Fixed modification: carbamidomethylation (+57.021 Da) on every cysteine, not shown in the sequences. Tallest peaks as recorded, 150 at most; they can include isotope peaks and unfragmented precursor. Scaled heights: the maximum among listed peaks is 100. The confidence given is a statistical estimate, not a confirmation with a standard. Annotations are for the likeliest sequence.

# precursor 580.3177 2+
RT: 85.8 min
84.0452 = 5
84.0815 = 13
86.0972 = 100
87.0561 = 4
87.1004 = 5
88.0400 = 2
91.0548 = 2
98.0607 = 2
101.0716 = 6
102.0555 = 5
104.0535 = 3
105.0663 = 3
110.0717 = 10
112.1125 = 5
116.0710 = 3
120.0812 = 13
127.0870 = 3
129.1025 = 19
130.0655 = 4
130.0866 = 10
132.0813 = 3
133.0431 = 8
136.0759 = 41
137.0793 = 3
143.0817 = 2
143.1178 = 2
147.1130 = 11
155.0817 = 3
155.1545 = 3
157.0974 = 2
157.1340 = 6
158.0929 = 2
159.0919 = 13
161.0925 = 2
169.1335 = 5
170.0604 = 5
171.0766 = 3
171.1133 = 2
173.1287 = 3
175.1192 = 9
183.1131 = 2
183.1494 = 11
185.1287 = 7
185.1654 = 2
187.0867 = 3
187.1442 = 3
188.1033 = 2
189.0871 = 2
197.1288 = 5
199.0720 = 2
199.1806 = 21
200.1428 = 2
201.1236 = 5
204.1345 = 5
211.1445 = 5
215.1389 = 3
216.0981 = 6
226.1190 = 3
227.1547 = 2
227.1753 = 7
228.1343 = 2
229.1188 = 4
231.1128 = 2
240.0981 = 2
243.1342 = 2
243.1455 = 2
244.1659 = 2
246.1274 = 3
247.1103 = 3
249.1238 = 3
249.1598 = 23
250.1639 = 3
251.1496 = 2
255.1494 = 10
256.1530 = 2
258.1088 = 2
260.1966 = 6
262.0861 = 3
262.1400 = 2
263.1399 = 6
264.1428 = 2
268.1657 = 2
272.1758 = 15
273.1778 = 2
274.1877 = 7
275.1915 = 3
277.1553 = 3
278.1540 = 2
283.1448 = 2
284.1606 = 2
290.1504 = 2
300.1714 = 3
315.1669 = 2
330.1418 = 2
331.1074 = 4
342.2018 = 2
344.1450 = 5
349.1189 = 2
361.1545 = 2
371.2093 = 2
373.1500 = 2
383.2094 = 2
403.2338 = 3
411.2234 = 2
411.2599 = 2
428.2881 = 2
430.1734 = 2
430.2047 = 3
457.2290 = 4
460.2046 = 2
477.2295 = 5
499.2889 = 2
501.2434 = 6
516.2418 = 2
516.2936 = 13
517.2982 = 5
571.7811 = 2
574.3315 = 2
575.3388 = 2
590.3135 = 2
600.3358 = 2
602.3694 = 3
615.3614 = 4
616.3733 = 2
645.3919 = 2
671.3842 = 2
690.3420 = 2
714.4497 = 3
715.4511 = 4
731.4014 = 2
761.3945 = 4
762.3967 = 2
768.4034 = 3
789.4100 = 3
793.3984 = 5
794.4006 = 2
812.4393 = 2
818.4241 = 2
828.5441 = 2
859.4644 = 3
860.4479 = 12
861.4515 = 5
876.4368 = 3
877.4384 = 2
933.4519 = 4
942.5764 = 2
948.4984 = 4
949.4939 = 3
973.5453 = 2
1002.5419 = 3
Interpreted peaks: y_2 +KD 262.1400, y_4 +TN 477.2295, y_5 +L 590.3135, y_7 +DL 818.4241, y_8 +D 933.4519, b_2 +IL 227.1753, b_3 +D 342.2018, b_4 +D 457.2290, y_4-17 460.2046, a_2 199.1806, internal-LDD 344.1450, K-17 immonium 84.0815, L/I immonium 86.0972, N immonium 87.0561, D immonium 88.0400, L/I immonium 13C 87.1004
Proposed sequence: ILDDLLTNKD
Confidence: 0.70
Other contenders: none
Observed mass: 1158.621 Da

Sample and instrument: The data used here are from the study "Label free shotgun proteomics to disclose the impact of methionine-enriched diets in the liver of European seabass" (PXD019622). In terms of species, the sample is from Dicentrarchus labrax. The sample: material: liver; time: 85 days of feeding. Enzymatic digestion was performed using trypsin. The instrument was Q Exactive.